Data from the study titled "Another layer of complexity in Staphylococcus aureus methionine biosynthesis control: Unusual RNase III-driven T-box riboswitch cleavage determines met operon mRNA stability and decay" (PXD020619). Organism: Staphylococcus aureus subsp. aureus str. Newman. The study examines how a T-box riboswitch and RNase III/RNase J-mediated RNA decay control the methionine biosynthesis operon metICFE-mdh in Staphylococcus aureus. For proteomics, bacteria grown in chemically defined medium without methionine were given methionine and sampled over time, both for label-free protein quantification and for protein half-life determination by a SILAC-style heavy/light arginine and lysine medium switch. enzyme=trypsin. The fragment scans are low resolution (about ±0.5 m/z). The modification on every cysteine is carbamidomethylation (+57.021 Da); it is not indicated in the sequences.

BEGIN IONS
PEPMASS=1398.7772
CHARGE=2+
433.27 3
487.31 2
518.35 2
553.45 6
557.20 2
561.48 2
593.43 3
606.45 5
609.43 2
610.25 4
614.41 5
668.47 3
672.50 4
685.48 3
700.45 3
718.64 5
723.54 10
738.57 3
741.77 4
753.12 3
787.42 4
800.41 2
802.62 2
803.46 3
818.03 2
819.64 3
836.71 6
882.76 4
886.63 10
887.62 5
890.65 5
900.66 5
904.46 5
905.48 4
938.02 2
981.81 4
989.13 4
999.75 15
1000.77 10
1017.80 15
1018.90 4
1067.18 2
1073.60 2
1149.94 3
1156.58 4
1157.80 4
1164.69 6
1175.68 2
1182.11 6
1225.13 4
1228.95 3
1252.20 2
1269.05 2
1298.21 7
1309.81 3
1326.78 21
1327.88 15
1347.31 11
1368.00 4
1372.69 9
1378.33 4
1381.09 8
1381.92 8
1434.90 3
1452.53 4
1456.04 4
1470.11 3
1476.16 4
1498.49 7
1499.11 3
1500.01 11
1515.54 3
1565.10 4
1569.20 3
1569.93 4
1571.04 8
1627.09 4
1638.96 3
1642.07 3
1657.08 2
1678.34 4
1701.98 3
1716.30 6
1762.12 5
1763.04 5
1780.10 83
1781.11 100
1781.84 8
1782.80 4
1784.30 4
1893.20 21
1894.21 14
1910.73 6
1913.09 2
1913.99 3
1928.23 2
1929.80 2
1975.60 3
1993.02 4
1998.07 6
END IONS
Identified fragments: y(8) = 800.41, y(13) = 1326.78, y(16) = 1569.93, y(18) = 1780.10, y(18)^2+ = 890.65, y(19) = 1893.20, b(10) = 1017.80, y(13)-17 = 1309.81, y(18)-18 = 1762.12, b(9)-18 = 886.63, b(10)-18 = 999.75, b(14)-18 = 1381.92, a(16) = 1500.01, b(10)-18 isotope = 1000.77, b(10) isotope = 1018.90, y(13) isotope = 1327.88, y(18) isotope = 1781.11, y(19) isotope = 1894.21
What it could be:
  YSVLTAVGLLPIATAGINIEAMMIGAAK(+8)	leaning, 75%
Measured neutral mass: 2795.540 Da